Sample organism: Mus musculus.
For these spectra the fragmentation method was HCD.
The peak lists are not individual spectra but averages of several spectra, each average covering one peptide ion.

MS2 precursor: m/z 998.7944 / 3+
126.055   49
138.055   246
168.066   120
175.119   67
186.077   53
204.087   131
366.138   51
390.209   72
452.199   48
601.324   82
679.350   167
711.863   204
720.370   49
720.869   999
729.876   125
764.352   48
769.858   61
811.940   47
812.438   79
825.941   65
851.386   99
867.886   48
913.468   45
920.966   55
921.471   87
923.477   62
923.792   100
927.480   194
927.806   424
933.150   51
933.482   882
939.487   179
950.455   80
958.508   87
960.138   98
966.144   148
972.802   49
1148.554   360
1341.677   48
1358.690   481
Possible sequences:
* (itraq4)-LREQGTESRSS(ph)T(ph)PLPTVSSSAENTR (tentative, 55%)
* (itraq4)-LREQGTESRS(ph)ST(ph)PLPTVSSSAENTR (speculative, 25%)
* (itraq4)-LREQGTES(ph)RSST(ph)PLPTVSSSAENTR (speculative, 5%)
From protein: Lamina-associated polypeptide 2, isoforms alpha/zeta (Tmpo, Q61033) | Residues: 148-172 | Species: Mus musculus
Fragment ions under the best match: 175.119 is y1; 390.209 is y3; 601.324 is b9++; 679.350 is b11-H3PO4++; 764.352 is y7; 769.858 is b12-H3PO4++; 812.438 is b6-NH3; 851.386 is y8; 950.455 is y9; 958.508 is b7; 966.144 is p-H3PO4+++; 1148.554 is y11; 1358.690 is y13